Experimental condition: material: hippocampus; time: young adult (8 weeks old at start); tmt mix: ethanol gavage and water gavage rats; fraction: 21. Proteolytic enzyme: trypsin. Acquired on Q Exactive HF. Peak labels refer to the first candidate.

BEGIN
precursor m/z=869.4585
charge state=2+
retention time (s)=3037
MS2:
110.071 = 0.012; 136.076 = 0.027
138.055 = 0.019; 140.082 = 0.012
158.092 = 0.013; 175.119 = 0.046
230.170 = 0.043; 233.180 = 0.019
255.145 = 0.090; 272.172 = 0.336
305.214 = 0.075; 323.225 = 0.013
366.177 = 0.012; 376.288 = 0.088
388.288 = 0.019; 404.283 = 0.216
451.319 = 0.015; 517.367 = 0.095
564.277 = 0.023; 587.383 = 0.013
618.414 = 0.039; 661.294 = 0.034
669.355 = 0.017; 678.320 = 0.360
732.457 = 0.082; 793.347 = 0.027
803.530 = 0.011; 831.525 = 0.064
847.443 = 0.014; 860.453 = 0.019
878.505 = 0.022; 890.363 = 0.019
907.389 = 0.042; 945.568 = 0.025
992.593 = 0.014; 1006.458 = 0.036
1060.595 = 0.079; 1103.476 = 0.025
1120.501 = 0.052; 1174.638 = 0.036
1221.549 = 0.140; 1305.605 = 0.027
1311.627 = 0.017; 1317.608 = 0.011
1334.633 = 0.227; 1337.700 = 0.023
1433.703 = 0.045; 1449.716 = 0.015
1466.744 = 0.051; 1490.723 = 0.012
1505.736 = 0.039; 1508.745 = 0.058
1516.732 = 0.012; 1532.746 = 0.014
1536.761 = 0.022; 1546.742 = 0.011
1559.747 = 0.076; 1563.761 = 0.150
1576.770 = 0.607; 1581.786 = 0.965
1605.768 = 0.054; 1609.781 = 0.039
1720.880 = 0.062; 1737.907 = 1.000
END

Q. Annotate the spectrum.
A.
m/z 1737.907: precursor
m/z 678.320: y5
m/z 272.172: y2
m/z 1334.633: y11
m/z 404.283: b1
m/z 1221.549: y10
m/z 517.367: b2
m/z 255.145: y2-NH3
m/z 376.288: a1
m/z 732.457: b4
m/z 1060.595: b7
m/z 305.214: tag ion
m/z 831.525: b5
m/z 1120.501: y9
m/z 1466.744: b10
m/z 175.119: y1
m/z 907.389: y7
m/z 618.414: b3
m/z 1174.638: b8
m/z 1006.458: y8
m/z 661.294: y5-NH3
m/z 793.347: y6
m/z 136.076: Y immonium
m/z 945.568: b6
m/z 1103.476: y9-NH3
m/z 1337.700: b9
m/z 564.277: y4
m/z 890.363: y7-NH3
m/z 860.453: precursor-H2O++
m/z 1449.716: b10-NH3
m/z 158.092: y1-NH3
m/z 1317.608: y11-NH3
m/z 803.530: a5

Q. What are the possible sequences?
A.
1) [TMTpro]-VITNVNDNYEPR (prob. 0.99)